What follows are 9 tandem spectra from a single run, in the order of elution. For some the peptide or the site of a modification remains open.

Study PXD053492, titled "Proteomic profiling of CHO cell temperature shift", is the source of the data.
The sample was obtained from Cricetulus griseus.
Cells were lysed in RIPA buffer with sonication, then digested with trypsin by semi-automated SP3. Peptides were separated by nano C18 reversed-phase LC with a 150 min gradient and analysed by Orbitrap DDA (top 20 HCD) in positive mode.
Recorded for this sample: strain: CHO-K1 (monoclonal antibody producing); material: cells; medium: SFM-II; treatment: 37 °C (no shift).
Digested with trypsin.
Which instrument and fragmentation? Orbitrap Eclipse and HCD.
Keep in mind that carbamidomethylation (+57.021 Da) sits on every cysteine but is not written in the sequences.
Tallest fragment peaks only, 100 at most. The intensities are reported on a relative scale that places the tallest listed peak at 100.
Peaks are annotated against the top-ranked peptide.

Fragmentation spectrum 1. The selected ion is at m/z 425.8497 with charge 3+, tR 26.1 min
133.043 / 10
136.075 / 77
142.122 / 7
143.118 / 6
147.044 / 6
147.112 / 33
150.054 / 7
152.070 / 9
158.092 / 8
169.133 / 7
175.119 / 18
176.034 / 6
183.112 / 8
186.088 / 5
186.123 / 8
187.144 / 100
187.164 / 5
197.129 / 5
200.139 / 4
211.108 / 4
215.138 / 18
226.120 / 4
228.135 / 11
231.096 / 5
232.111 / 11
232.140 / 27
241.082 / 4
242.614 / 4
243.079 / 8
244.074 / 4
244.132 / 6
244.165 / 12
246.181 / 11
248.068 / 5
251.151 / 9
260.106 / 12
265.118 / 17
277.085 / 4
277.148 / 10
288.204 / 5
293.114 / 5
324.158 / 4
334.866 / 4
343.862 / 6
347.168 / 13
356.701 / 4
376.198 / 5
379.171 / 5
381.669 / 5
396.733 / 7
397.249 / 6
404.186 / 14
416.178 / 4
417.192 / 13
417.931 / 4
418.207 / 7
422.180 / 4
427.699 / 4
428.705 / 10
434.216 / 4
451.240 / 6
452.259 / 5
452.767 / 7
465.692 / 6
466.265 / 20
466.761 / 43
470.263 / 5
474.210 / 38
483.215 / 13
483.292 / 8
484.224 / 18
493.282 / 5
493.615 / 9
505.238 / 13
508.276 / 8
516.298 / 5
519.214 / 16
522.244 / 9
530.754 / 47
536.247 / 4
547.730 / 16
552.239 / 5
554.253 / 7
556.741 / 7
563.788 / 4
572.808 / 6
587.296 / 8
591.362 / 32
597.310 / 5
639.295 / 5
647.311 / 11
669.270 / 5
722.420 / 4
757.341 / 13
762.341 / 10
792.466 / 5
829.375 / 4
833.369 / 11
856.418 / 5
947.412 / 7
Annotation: no ion series assigned
Candidates: unidentified
Precursor neutral mass: 1274.527 Da
A peptide near this m/z would explain some peaks: TIINADKDGDGR [z=3] - y1 at 175.12; b2 at 215.14; y2 at 232.14; y3 at 347.17; y4 at 404.19; y5 at 519.21; y6 at 647.31; y7 at 762.34; y8 at 833.37; y9 at 947.41

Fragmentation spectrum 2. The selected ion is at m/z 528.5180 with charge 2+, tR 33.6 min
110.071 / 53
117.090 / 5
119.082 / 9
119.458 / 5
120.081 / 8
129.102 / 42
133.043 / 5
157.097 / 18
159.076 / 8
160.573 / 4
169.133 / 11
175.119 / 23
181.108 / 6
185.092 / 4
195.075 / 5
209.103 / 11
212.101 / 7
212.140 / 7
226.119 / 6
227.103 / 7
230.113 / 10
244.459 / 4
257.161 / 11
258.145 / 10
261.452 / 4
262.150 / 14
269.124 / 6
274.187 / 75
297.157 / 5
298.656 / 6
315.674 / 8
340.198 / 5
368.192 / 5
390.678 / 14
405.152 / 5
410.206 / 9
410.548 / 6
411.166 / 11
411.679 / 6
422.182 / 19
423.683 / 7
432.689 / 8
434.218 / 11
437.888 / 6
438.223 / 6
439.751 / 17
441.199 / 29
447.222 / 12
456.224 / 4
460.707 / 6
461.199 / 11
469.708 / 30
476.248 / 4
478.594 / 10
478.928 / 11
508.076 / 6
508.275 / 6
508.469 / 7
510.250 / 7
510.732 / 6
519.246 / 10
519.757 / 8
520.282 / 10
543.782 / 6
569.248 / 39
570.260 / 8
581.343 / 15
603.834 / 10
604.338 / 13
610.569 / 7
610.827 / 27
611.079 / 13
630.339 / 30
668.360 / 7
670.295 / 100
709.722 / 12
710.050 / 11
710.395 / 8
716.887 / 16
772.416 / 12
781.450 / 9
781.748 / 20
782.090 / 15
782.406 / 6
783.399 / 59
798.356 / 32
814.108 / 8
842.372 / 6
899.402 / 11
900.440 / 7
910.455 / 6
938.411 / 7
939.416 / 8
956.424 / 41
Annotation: no ion series assigned
Candidates: unidentified
Precursor neutral mass: 1055.021 Da
A peptide near this m/z would explain some peaks: VGTQTFCSR [z=2] - b2 at 157.10; y1 at 175.12; b3 at 258.15; y2 at 262.15; y3 at 422.18; y4 at 569.25; y5 at 670.30; y6 at 798.36; y7 at 899.40; y8 at 956.42

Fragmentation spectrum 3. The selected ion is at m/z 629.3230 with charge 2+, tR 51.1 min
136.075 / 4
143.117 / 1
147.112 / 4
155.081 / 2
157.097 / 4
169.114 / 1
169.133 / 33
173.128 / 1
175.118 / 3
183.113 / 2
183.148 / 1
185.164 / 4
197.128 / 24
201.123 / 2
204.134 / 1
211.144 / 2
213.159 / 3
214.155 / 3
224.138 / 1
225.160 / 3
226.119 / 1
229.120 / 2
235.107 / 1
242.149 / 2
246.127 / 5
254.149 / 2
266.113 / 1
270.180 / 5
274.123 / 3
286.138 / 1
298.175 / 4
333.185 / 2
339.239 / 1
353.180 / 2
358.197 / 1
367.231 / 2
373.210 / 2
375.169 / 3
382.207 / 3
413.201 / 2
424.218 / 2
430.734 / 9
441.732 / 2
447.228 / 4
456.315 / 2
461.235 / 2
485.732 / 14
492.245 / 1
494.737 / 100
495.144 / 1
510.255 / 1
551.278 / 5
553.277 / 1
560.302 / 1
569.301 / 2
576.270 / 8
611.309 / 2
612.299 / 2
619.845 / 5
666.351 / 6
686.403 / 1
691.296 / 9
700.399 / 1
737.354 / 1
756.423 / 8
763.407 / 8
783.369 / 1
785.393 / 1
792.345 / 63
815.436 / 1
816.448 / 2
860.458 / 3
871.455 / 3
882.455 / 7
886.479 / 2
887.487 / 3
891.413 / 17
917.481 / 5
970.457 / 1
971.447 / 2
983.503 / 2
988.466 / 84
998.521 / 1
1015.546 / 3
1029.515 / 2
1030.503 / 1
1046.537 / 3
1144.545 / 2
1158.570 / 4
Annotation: y9 2+ at 494.74; y9 at 988.47; y7 at 792.35; int PV-CO at 169.13; int PV at 197.13; y8 at 891.41; y9-H2O 2+ at 485.73; y6 at 691.30; y5 at 576.27; y10 2+ at 551.28; b3 at 270.18; y4 at 447.23; b2 at 157.10; y11 at 1158.57; int PVT at 298.18; y1 at 175.12; int VT at 201.12; int PVTD at 413.20; b4 at 367.23; y3 at 333.19; int VT-H2O at 183.11; int IP at 211.14; y9-H2O at 970.46; a4 at 339.24; int IP-CO at 183.15; int VT-CO at 173.13
Candidates:
1. VGIPVTDENGTR - 90%
Calculated monoisotopic mass: 1256.6361 Da | Precursor error: -3.7 ppm | Precursor neutral mass: 1256.631 Da

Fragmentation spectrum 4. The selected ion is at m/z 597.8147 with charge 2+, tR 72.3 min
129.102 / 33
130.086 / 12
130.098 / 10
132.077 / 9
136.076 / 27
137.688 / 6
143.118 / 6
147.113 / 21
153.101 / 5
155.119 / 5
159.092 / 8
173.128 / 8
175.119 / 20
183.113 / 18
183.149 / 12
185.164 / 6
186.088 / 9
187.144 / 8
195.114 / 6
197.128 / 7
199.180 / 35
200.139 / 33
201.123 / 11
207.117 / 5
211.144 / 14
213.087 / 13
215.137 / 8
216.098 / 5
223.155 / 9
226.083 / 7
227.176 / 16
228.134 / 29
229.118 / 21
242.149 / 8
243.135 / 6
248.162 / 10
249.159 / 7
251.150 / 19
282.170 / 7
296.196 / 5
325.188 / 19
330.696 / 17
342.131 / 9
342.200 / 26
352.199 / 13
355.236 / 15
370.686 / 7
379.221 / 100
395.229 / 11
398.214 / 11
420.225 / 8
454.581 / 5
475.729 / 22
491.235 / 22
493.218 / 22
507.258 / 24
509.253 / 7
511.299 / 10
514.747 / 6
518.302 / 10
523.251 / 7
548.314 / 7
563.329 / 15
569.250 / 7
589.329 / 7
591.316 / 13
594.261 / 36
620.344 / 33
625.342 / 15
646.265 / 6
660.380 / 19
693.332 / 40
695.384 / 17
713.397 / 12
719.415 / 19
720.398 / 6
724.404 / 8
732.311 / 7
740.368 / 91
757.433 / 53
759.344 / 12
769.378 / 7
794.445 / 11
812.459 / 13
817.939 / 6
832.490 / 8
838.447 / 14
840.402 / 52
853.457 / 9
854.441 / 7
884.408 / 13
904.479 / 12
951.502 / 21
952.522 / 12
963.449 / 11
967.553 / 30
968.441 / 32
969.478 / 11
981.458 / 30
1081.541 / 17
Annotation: no ion series assigned
Candidates: no confident match
Precursor neutral mass: 1193.615 Da
A peptide near this m/z would explain some peaks: AKDDSELEGQVISCLK [z=3] - y1 at 147.11; b2 at 200.14; y3 at 420.23; y4 at 507.26; y5 at 620.34; b6 at 646.27; y6 at 719.42

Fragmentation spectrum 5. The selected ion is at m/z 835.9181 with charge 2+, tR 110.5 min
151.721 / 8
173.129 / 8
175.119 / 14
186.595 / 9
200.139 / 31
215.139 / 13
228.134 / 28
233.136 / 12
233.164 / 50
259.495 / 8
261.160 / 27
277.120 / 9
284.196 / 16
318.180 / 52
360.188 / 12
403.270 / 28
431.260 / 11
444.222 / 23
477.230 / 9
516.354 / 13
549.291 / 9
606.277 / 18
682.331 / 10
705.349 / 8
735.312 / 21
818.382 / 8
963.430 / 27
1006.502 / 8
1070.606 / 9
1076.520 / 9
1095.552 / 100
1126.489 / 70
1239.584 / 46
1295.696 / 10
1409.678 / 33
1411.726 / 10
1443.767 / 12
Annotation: no ion series assigned
Candidates: unassigned
Precursor neutral mass: 1669.822 Da

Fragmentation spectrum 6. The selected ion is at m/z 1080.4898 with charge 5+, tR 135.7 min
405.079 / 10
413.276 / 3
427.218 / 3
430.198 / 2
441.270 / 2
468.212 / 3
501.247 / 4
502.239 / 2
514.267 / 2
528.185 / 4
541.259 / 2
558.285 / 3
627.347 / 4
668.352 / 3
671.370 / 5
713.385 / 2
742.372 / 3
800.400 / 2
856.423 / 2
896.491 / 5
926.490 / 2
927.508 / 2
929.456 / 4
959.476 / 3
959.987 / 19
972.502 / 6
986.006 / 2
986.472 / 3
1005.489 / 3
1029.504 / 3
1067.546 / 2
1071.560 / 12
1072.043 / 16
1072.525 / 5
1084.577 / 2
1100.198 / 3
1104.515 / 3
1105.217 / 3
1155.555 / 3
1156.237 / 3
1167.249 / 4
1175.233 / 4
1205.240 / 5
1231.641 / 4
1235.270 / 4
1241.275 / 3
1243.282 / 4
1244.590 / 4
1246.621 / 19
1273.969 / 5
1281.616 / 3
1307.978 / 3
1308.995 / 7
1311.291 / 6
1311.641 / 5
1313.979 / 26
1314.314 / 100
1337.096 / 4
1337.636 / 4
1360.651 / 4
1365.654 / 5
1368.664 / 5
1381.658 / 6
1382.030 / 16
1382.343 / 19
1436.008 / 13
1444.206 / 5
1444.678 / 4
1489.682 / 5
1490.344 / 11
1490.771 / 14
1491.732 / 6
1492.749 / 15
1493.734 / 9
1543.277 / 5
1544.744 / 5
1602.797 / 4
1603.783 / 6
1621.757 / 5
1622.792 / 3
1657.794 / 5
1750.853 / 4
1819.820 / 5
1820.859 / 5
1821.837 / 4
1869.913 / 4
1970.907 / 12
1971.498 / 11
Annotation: no ion series assigned
Candidates: unknown
Precursor neutral mass: 5397.413 Da

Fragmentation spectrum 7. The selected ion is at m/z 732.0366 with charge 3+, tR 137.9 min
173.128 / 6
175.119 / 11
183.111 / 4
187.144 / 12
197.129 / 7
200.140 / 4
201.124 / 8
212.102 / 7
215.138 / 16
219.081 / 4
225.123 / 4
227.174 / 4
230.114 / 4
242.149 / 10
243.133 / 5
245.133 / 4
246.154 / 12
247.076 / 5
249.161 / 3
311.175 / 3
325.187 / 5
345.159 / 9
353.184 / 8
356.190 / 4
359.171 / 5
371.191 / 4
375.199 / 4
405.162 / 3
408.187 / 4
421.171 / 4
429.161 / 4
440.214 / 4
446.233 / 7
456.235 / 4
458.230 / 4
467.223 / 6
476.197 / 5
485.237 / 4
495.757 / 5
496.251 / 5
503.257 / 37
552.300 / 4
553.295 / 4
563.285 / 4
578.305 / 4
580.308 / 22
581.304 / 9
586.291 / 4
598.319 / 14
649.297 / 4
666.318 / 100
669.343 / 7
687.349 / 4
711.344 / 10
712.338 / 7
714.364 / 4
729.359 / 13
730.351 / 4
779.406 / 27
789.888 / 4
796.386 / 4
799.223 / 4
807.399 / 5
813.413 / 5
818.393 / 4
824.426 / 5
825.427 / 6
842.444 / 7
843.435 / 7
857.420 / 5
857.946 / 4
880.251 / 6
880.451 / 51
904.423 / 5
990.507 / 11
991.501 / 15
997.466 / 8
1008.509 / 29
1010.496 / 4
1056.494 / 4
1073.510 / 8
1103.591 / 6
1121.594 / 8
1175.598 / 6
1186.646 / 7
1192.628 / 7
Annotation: no ion series assigned
Candidates: not identified
Precursor neutral mass: 2193.088 Da

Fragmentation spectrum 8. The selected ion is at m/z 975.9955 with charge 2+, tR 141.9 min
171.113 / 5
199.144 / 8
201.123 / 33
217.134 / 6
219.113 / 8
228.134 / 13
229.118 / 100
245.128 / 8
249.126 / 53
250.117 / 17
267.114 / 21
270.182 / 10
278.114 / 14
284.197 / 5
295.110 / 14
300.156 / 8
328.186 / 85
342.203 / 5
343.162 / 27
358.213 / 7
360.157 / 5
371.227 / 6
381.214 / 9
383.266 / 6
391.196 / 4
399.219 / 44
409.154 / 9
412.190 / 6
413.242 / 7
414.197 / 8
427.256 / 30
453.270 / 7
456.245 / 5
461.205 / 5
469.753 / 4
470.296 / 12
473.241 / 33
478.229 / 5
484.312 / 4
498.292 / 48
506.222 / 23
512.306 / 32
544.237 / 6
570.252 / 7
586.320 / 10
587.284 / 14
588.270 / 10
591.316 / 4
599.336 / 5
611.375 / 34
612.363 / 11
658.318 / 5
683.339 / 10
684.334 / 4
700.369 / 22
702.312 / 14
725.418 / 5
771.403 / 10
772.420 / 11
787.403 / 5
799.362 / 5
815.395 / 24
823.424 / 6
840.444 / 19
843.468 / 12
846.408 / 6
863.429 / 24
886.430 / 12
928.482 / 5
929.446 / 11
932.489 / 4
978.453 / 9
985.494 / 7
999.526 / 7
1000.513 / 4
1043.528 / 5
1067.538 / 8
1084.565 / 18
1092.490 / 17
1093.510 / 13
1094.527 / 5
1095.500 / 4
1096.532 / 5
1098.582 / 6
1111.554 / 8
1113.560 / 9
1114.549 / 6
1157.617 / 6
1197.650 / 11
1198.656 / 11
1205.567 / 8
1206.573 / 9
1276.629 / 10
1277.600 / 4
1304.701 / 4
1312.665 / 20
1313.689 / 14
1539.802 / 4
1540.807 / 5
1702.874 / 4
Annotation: no ion series assigned
Candidates: unknown
Precursor neutral mass: 1949.976 Da

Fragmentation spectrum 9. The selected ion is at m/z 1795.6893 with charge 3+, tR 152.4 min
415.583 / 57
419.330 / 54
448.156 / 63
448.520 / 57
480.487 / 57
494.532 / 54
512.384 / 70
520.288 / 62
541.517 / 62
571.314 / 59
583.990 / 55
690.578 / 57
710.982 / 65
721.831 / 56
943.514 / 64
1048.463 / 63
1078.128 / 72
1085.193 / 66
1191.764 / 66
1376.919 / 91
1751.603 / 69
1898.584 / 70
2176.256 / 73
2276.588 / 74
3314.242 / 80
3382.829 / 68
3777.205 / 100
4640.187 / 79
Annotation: no ion series assigned
Candidates: none found
Precursor neutral mass: 5384.046 Da